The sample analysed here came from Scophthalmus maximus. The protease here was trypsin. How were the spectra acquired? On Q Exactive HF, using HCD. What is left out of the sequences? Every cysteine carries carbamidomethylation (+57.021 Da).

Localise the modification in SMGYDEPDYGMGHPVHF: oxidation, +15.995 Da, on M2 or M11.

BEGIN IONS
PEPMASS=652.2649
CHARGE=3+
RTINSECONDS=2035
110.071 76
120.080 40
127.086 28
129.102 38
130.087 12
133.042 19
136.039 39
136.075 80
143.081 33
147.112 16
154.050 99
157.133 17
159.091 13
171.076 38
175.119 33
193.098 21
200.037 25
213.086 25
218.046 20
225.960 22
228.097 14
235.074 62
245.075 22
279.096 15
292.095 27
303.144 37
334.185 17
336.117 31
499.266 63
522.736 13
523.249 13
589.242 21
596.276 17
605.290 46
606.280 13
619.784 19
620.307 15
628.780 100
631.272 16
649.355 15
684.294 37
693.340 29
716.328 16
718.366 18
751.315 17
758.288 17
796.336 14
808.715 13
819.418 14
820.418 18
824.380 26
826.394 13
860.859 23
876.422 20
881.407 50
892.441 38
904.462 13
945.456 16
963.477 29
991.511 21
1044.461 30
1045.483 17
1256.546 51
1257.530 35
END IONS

Ion(s) b2 at 235.074, y11^2 at 628.780 and y11 at 1256.546: match for M2, no match for M11. M2 is the site: SM[Oxidation]GYDEPDYGMGHPVHF.

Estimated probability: 99%
Interpreted peaks: 628.780 (y11^2) | 136.075 (imm. Y) | 110.071 (imm. H) | 499.266 (y4) | 235.074 (b2) | 1256.546 (y11) | 881.407 (y8) | 120.080 (imm. F) | 171.076 (b2-CH4SO) | 684.294 (y12-H2O^2) | 303.144 (y2) | 336.117 (int. GYD) | 1044.461 (y9) | 693.340 (y6) | 292.095 (b3) | 824.380 (y7) | 213.086 (int. PD) | 860.859 (y15^2) | 245.075 (int. DE) | 619.784 (y11-H2O^2) | 334.185 (int. HPV) | 279.096 (int. YD) | 228.097 (b3-CH4SO) | 522.736 (y9^2)